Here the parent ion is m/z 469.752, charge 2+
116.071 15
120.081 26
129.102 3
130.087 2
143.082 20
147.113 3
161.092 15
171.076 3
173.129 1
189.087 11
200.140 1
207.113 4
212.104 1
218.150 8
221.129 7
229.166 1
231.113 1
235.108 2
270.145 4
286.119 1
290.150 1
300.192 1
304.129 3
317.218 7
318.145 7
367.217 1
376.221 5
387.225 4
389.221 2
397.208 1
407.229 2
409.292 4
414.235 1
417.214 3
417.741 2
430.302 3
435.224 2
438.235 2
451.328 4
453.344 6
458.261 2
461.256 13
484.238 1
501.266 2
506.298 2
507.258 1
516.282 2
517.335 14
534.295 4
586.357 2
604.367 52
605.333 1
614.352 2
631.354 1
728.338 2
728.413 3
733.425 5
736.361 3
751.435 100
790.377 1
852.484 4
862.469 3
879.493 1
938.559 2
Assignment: GPSPVSPNAL
ID confidence: 0.90
Alternative assignments: none in contention
Mods: none
Molecular formula: C41H67N11O14
Matched intensity: 3%
Backbone bonds with an ion: 3 of 9
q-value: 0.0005
Protein: Disabled homolog 2-interacting protein (DAB2IP, Q5VWQ8)
Position in protein: 990-999
Order not fixed by the main ion series: G1-V5, P7-N8, A9-L10
Explained peaks: y4 = 414.235, y5 = 501.266, b5 = 438.235, b8 = 736.361, y4-NH3 = 397.208, y5-NH3 = 484.238, b6-H2O = 507.258, b9-NH3 = 790.377

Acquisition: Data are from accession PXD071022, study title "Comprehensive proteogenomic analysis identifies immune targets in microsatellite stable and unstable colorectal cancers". Source species: Homo sapiens. Conditions of this sample: material: primary tumor tissue (colon); clinical group: gastrointestinal stromal tumor; extract: HLA class I peptides (W6/32 immunoprecipitation). Was there a digestion step? No, the peptides were measured without protease treatment. The mass spectrometer was Orbitrap Ascend.